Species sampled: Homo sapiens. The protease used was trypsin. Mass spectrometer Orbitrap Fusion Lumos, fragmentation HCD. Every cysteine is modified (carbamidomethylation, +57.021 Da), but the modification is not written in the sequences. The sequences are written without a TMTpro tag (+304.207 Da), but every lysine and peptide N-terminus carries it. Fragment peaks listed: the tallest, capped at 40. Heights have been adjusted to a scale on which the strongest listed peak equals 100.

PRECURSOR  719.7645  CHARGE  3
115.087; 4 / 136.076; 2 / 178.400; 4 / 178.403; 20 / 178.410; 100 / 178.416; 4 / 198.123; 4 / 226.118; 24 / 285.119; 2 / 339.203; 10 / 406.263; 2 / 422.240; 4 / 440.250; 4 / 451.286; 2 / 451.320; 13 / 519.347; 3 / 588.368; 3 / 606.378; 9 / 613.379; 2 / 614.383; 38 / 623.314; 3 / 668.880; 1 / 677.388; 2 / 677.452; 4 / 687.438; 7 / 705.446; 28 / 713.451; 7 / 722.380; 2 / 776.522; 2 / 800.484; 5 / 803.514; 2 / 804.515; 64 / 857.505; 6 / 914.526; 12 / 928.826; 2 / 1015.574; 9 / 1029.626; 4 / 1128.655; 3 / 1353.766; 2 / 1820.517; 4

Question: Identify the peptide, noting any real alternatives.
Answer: TLSVVPQLTGGSVYK, probability 99%

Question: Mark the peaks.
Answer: y(1) (451.32), y(2) (614.38), y(3) (713.45), y(4) (800.48), y(5) (857.51), y(6) (914.53), y(7) (1015.57), y(8) (1128.66), y(10) (1353.77), y(10) 2+ (677.39), b(1) (406.26), b(2) (519.35), b(3) (606.38), b(4) (705.45), b(5) (804.52), b(7) (1029.63), y(10)-NH3 2+ (668.88), b(3)-H2O (588.37), b(4)-H2O (687.44), a(4) (677.45), a(5) (776.52), internal PQ-CO (198.12), internal PQ (226.12), internal PQL (339.20), internal PQLT (440.25), Y immonium (136.08)

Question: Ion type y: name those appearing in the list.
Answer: y1, y2, y3, y4, y5, y6, y7, y8 and y10.